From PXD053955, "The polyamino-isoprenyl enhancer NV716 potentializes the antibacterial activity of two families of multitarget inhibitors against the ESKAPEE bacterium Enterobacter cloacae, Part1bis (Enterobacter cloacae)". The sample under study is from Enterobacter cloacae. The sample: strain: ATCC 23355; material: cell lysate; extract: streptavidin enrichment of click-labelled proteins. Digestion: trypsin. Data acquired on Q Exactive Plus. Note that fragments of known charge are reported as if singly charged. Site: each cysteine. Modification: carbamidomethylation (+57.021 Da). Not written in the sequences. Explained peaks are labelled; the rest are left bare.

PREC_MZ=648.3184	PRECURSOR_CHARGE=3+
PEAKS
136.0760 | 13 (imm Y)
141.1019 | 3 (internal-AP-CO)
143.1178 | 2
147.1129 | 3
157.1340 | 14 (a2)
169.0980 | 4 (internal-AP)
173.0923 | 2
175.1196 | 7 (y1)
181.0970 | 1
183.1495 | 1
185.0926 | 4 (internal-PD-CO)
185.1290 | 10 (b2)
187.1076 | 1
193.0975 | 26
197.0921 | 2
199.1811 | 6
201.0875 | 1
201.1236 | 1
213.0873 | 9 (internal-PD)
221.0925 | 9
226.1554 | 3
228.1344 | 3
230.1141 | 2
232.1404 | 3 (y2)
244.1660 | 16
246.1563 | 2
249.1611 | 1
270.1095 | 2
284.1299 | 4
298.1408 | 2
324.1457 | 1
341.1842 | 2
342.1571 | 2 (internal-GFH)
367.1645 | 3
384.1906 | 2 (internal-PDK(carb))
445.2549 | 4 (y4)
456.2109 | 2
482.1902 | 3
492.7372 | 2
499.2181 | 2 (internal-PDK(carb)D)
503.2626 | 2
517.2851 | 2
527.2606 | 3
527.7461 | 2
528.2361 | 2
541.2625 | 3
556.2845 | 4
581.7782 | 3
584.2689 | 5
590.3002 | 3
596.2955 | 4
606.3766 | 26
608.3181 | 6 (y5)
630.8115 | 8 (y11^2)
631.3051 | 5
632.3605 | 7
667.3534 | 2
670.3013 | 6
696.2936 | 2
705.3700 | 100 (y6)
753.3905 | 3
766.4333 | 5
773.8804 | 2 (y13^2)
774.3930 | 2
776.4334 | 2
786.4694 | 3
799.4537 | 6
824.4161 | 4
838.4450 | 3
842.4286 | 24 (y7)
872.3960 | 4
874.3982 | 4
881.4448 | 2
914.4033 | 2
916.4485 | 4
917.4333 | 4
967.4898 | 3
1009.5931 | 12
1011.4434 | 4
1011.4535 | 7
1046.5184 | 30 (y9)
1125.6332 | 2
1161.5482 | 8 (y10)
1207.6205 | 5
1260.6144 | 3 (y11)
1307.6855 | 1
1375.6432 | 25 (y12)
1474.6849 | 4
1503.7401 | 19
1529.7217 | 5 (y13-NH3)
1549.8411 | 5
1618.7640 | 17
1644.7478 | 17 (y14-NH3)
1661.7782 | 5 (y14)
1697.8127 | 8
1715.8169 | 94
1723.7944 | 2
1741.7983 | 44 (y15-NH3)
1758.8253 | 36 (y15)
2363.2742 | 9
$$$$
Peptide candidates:
1. IAPDK(carb)DVDGFHPYNVGR [0.90]
Formula: C86H127N25O27; Calculated monoisotopic mass: 1941.9333 Da; Error: +0.0 ppm; Intensity explained: 48%; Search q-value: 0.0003; From protein: Bifunctional protein FolD (folD, A0A427KPL3); Protein positions: 114-130; Organism: Enterobacter cloacae; Observed mass: 1941.933 Da; Residues the ladder does not order: I1-A2, G9-F10, N14-V15